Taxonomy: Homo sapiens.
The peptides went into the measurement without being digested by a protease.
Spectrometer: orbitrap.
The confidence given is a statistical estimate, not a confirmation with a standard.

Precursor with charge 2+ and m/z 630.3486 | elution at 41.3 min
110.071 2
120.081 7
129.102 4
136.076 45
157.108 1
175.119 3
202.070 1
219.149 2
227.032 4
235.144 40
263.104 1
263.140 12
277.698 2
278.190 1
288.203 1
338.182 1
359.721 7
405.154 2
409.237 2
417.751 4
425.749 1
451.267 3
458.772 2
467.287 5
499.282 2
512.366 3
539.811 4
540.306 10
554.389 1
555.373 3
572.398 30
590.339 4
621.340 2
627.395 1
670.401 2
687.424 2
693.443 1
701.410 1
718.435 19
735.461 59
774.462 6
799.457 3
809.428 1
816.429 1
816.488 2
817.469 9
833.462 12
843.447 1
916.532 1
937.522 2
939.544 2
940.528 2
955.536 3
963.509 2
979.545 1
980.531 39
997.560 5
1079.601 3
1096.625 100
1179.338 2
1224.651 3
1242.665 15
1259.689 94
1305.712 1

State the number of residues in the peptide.
Residues: 9.

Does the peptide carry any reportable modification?
No modification to report.

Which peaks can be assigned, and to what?
338.182,y2
451.267,y3
735.461,y5
425.749,y6^2
997.560,y7
499.282,y7^2
1096.625,y8
263.140,b2
809.428,b6
539.811,b8^2
590.339,y4-17
718.435,y5-17
359.721,y5-17^2
833.462,y6-17
979.545,y7-18
980.531,y7-17
1079.601,y8-17
540.306,y8-17^2
235.144,a2
621.340,p-18^2
1259.689,p
263.104,FD internal
554.389,KRLR internal
120.081,Imm-F
136.076,Imm-Y

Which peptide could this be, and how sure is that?
YVFDKRLRY
Estimated probability: 99%

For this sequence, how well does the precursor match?
The calculated value is m/z 630.3484, and the resulting error is +0.3 ppm.

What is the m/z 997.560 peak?
m/z 997.560 = y7; the last 7 residues (FDKRLRY), charge 1+.